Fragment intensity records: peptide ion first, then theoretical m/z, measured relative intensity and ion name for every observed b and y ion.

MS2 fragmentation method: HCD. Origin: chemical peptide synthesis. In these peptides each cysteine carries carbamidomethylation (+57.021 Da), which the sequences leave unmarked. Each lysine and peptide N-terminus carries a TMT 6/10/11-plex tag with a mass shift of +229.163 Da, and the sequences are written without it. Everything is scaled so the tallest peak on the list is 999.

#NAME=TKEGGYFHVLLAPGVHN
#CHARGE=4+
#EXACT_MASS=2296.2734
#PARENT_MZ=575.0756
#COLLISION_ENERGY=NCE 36
idx m/z I(rel) label
1 133.061 20 y1
2 270.120 220 y2
3 369.188 10 y3
4 409.263 20 b3++
5 426.210 20 y4
6 460.255 390 b8+++
7 466.284 60 b5++
8 493.278 200 b9+++
9 523.262 290 y5
10 530.973 140 b10+++
11 547.816 410 b6++
12 568.668 60 b11+++
13 592.347 40 b12+++
14 594.299 90 y6
15 621.350 999 b7++
16 643.705 20 b14+++
17 689.880 260 b8++
18 707.383 40 y7
19 739.414 50 b9++
20 795.956 40 b10++
21 820.468 80 y8
22 852.498 20 b11++
23 888.016 10 b12++
24 919.536 20 y9
25 1241.693 10 b7
//

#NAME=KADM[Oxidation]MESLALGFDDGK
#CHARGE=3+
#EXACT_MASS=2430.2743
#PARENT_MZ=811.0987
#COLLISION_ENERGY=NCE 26
idx m/z I(rel) label
1 387.250 20 b3++
2 433.297 20 y2
3 548.324 10 y3
4 634.325 20 b7++
5 663.351 20 y4
6 690.867 30 b8++
7 726.386 80 b9++
8 782.928 50 b10++
9 810.419 20 y5
10 811.438 999 b11++
11 867.441 70 y6
12 980.525 30 y7
13 1051.562 20 y8
//

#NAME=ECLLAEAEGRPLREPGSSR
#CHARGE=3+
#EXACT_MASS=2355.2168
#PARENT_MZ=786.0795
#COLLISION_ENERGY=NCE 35
idx m/z I(rel) label
1 175.119 540 y1
2 262.151 71 y2
3 359.213 435 b1
4 499.773 106 y9++
5 503.257 999 y5
6 519.243 294 b2
7 577.823 71 y10++
8 606.334 494 y11++
9 632.328 470 b3
10 679.850 411 b10++
11 706.374 282 y13++
12 728.377 188 b11++
13 745.412 529 b4
14 784.919 82 b12++
15 816.449 364 b5
16 862.969 223 b13++
17 927.491 188 b14++
18 945.491 517 b6
19 998.538 176 y9
20 999.513 188 y18++
21 1016.528 259 b7
22 1091.560 552 b18++
23 1145.571 388 b8
//

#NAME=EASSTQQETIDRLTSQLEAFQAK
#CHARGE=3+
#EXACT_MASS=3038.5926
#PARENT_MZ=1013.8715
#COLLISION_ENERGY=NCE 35
idx m/z I(rel) label
1 359.213 450 b1
2 376.276 999 y1
3 430.250 270 b2
4 447.313 470 y2
5 517.282 170 b3
6 575.371 270 y3
7 604.314 120 b4
8 705.362 160 b5
9 722.440 300 y4
10 788.394 80 b12++
11 793.477 420 y5
12 810.967 569 y12++
13 833.420 230 b6
14 895.460 60 b14++
15 922.520 250 y6
16 961.479 150 b7
17 975.547 130 y15++
18 1003.005 140 b16++
19 1035.604 160 y7
20 1059.547 110 b17++
21 1090.521 240 b8
22 1104.097 60 y17++
23 1124.069 290 b18++
24 1159.587 450 b19++
25 1163.662 100 y8
26 1191.569 110 b9
27 1218.650 120 y19++
28 1233.121 100 b20++
29 1250.694 160 y9
30 1297.151 170 b21++
31 1304.653 70 b10
32 1305.682 150 y21++
33 1332.669 220 b22++
34 1341.201 250 y22++
35 1351.742 140 y10
36 1419.680 340 b11
37 1464.826 140 y11
//

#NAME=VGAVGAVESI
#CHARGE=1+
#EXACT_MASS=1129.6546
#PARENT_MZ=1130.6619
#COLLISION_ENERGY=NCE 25
idx m/z I(rel) label
1 329.239 300 b1
2 348.177 20 y3
3 386.260 100 b2
4 457.297 380 b3
5 556.366 889 b4
6 575.304 20 y6
7 613.387 270 b5
8 674.372 50 y7
9 684.424 709 b6
10 745.409 10 y8
11 783.493 999 b7
12 802.430 90 y9
13 912.535 819 b8
14 999.567 380 b9
//